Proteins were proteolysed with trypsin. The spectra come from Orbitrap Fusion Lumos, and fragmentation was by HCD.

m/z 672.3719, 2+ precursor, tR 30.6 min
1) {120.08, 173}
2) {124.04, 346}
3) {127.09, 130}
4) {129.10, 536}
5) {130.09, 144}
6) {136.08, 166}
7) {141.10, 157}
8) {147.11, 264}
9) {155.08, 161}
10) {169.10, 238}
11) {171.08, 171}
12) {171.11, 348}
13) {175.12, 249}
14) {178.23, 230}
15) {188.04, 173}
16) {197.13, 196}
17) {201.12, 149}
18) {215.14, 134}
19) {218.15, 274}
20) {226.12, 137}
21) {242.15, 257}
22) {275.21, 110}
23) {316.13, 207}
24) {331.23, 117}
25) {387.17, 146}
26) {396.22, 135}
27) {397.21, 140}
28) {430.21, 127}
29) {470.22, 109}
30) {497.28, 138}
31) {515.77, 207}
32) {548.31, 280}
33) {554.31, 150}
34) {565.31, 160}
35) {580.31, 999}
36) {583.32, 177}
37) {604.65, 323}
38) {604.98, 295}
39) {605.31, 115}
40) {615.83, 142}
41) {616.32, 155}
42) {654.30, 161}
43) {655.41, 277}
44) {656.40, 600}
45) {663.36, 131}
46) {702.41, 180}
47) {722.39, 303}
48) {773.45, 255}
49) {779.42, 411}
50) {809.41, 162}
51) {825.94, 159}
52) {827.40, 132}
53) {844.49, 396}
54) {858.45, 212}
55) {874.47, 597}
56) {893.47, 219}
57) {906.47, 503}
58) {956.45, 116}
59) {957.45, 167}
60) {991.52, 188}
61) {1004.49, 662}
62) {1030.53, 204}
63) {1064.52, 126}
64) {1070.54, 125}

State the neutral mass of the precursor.
That works out to 1342.729 Da: (m/z − 1.00728) × 2.

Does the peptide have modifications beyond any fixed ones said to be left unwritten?
None.

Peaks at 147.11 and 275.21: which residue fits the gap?
Here the gap is 128.10, a match for lysine (K) with its residue mass of 128.09.

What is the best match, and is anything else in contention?
LTVHNFDELKK
ID confidence: 99%

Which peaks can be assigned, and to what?
120.08: Imm-F, 129.10: y1-18, 130.09: y1-17, 147.11: y1, 197.13: b2-18, 215.14: b2, 275.21: y2, 515.77: y8^2+, 565.31: b5, 615.83: y10^2+, 616.32: y10^2+ isotope, 663.36: precursor-18^2+, 779.42: y6, 827.40: b7, 893.47: y7, 956.45: b8, 1030.53: y8

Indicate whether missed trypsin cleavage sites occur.
1 left uncut: after K10.

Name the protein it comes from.
Collagen alpha-6(VI) chain (COL6A6, A6NMZ7), residues 1156 to 1166.

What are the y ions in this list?
y1, y2, y6, y7, y8 and y10.